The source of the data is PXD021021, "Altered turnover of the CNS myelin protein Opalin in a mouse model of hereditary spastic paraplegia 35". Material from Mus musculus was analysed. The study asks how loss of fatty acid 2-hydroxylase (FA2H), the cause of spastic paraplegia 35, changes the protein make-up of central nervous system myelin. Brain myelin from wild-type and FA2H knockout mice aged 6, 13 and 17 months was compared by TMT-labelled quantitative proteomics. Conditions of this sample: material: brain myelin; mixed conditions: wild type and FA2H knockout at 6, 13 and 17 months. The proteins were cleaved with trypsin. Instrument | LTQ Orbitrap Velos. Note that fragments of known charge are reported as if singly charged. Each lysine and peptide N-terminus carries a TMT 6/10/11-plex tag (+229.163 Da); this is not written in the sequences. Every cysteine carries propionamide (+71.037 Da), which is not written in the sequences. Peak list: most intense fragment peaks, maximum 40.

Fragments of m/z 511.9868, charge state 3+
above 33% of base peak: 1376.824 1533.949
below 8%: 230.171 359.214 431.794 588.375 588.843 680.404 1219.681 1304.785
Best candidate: ELAEKEK, tentative; else EIAEKEK, tentative
The sequence fits with Ile and with Leu.
Neutral mass: 1532.939 Da
Assignments (best match):
  230.171 whole tag
  359.214 b1
  431.794 y3^2
  588.375 y6^2
  1533.949 precursor